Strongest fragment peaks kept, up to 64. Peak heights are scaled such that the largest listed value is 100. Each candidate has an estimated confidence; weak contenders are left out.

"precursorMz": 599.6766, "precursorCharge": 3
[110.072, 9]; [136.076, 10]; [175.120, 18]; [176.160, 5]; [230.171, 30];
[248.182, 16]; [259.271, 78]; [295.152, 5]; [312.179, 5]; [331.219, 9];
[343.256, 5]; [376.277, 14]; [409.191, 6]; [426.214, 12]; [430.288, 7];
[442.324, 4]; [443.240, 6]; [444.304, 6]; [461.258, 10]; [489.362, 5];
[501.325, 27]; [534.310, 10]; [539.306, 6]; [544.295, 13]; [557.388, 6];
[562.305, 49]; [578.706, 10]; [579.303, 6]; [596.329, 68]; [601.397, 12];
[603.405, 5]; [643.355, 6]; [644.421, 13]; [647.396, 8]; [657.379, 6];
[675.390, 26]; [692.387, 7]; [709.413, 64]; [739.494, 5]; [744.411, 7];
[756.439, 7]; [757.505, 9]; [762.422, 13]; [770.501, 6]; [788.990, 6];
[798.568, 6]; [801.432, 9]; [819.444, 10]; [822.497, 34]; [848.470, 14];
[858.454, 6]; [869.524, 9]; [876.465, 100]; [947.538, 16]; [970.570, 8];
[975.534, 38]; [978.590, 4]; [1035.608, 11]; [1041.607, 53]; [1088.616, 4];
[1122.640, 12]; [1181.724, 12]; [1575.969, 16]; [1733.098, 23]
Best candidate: (tmt)-SGSTISGGVILGLNHR
Estimated confidence: near certain, 99%
Other candidates: n/a
Modified residues: a TMT 6/10/11-plex tag on the N-terminus; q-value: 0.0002; Stretches of unproven order: S1-S3, L13-N14
Identified fragments: 110.072 is imm. H | 175.120 is y1 | 230.171 is intact tag | 295.152 is y2-NH3 | 312.179 is y2 | 409.191 is y3-NH3 | 461.258 is b3 | 534.310 is a4 | 539.306 is y4 | 544.295 is b4-H2O | 562.305 is b4 | 579.303 is y5-NH3 | 596.329 is y5 | 647.396 is a5 | 657.379 is b5-H2O | 675.390 is b5 | 692.387 is y6-NH3 | 709.413 is y6 | 744.411 is b6-H2O | 762.422 is b6 | 801.432 is b7-H2O | 819.444 is b7 | 822.497 is y7 | 848.470 is a8 | 858.454 is b8-H2O | 876.465 is b8 | 947.538 is a9 | 975.534 is b9 | 978.590 is y9 | 1035.608 is y10 | 1088.616 is b10 | 1122.640 is y11
Probable co-eluting peptide: (tmt)-TIISLPGNR, charge 2, m/z 600.37; its peaks: 443.240 is y4 | 444.304 is b2 | 557.388 is b3 | 643.355 is y6 | 644.421 is b4 | 756.439 is y7 | 757.505 is b5 | 869.524 is y8

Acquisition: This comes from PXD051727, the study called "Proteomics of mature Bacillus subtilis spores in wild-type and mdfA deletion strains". Sample origin: Bacillus subtilis PY79. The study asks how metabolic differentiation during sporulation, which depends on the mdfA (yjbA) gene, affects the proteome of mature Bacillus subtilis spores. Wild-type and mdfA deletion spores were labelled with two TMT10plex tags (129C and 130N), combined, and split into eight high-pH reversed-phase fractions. Experimental condition: strain: PY79; material: mature spores; extract: high pH reversed-phase peptide fraction; fraction: 7. Protease: trypsin. MS used: Orbitrap Fusion.